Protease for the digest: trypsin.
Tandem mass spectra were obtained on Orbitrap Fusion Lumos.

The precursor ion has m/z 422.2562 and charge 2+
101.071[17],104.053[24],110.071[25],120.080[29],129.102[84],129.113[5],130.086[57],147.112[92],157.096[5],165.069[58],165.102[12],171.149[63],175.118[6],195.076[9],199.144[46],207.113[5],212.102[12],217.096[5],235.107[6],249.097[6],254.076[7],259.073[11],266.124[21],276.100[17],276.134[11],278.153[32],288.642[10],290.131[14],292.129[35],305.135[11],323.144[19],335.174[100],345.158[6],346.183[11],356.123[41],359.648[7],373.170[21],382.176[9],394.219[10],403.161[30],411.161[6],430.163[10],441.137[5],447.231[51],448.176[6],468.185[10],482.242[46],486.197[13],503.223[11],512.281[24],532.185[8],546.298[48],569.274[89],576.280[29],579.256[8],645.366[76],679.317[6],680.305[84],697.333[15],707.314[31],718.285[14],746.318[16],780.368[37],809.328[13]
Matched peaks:
mz,ion
175.118,y1
346.183,y4
447.231,y5
546.298,y6
645.366,y7
199.144,b2
171.149,a2
129.113,Imm-R
First choice: VVVVTGGGR
Confidence in the match: confident
Elemental formula: C36H66N12O11 | Explained intensity: 19% | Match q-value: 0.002 | Observed mass: 842.498 Da | Order not fixed by the main ion series: none